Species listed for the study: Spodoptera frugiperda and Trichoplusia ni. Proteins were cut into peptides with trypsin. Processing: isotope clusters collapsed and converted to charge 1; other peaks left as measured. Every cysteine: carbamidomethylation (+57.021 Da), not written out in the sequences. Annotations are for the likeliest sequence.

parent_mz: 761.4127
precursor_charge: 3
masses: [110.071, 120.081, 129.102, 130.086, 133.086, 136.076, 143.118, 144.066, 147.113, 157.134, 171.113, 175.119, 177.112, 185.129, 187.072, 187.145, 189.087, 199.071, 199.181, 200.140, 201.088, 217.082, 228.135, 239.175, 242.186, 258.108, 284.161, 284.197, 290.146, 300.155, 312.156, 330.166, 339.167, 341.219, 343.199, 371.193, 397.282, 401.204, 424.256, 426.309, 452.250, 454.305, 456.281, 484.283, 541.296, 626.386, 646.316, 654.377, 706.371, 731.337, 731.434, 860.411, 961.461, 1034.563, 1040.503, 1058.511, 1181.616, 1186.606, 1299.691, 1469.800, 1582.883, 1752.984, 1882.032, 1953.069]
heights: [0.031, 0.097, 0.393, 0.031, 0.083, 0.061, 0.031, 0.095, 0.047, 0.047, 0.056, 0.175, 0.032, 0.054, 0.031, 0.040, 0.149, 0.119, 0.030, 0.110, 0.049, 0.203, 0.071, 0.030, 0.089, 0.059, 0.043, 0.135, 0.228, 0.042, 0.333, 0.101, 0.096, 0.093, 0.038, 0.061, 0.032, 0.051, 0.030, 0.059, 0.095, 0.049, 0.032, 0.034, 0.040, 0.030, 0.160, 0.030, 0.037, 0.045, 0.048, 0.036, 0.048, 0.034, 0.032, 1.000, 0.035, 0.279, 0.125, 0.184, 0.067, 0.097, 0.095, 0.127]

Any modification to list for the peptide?
No, nothing to report.

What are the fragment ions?
  175.119 y1 +R
  290.146 y2 +D
  646.316 y5 +QLD
  860.411 y7 +VD
  961.461 y8 +T
  1058.511 y9 +P
  1186.606 y10 +K
  1299.691 y11 +L
  1469.800 y13 +GL
  1582.883 y14 +L
  1752.984 y16 +GL
  1882.032 y17 +E
  1953.069 y18 +A
  217.082 b2 +DT
  330.166 b3 +L
  401.204 b4 +A
  1040.503 y9-H2O
  199.071 b2-H2O
  312.156 b3-H2O
  189.087 a2
  143.118 internal GL-CO
  157.134 internal LA-CO
  171.113 internal GL
  185.129 internal LA
  187.072 internal EG
  201.088 internal AE
  242.186 internal LK
  258.108 internal AEG
  284.197 internal GLL
  300.155 internal EGL
  341.219 internal GLLG
  371.193 internal LAEG
  397.282 internal LLGL

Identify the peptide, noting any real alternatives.
DTLAEGLLGLLKPTVDQLDDR [high]

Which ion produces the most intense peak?
The peak at m/z 1058.511 belongs to y9, i.e. the last 9 residues (PTVDQLDDR), charge 1+.

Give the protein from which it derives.
Biogenesis of lysosome-related organelles complex 1 subunit 7 (LOC118265805, A0A9R0EHY4, Spodoptera frugiperda), residues 25 to 45 (shared; other genes: 2).

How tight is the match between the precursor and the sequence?
Error -0.1 ppm vs. calculated m/z 761.4128.